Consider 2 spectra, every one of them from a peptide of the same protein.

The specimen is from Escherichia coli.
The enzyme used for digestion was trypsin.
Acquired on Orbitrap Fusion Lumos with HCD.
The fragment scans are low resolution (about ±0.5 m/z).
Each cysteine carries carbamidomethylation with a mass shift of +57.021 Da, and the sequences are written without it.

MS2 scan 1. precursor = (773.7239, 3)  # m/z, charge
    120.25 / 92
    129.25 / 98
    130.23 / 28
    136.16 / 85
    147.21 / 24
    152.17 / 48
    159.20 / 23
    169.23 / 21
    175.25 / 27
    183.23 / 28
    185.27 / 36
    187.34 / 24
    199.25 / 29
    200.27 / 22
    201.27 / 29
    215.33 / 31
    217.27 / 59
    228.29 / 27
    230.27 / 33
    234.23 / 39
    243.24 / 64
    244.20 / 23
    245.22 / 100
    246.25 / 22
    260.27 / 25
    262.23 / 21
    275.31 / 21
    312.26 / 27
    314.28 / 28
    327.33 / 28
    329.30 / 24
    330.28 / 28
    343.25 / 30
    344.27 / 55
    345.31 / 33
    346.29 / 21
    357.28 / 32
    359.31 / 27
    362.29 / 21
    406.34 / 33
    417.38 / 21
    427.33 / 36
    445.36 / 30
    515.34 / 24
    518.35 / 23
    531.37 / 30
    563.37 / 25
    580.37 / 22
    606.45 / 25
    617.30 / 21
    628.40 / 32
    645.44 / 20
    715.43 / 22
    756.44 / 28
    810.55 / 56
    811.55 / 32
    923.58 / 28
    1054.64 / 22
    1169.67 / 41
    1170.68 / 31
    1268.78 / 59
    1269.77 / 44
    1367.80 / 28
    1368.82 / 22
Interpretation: GANFGYDNLVVDMLGFSIMKK
Estimated confidence: 0.99
Annotation: y1 (147.21); y2 (275.31); y3 (406.34); y4++ (260.27); y5 (606.45); y7 (810.55); y8 (923.58); y9 (1054.64); y10 (1169.67); y11 (1268.78); y12 (1367.80); b2 (129.25); b3 (243.24); a4 (362.29); immonium F (120.25); immonium Y (136.16); y7 13C (811.55); y10 13C (1170.68); y11 13C (1269.77); y12 13C (1368.82)

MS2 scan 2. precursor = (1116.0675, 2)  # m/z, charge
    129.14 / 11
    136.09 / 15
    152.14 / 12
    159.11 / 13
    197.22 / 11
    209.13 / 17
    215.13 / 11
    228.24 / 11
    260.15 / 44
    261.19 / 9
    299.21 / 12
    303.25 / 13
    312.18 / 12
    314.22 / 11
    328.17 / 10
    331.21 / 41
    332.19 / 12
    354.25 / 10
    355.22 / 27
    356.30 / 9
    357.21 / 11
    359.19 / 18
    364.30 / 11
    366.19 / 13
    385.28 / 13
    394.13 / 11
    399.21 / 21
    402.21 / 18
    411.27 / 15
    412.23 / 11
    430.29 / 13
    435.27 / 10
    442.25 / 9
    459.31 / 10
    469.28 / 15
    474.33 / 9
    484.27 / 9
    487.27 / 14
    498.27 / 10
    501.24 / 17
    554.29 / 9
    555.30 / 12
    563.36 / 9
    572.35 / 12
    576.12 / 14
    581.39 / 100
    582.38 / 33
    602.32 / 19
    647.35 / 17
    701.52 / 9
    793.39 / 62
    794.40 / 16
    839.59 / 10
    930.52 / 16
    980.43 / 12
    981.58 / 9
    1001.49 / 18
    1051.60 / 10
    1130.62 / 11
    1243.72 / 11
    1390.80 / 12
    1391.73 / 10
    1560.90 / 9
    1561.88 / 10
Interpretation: AGMAVGLAGLFIEAHPDPEHAK
Estimated confidence: 0.99
Annotation: y3 (355.22); y4 (484.27); y5 (581.39); y7 (793.39); y8 (930.52); y9 (1001.49); y10 (1130.62); y11 (1243.72); y12 (1390.80); y14 (1560.90); b2 (129.14); b3 (260.15); b4 (331.21); b5 (430.29); b6 (487.27); y5-H2O (563.36); b6-H2O (469.28); a4 (303.25); a5 (402.21); a6 (459.31); a7 (572.35); y5 13C (582.38); y7 13C (794.40); y12 13C (1391.73); y14 13C (1561.88)

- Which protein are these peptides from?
  2-dehydro-3-deoxyphosphooctonate aldolase (kdsA, Q8XDE7).

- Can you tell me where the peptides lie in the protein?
  GANFGYDNLVVDMLGFSIMKK (169-189), AGMAVGLAGLFIEAHPDPEHAK (227-248).

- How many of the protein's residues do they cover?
  covered=43; length=284 residues; coverage=15%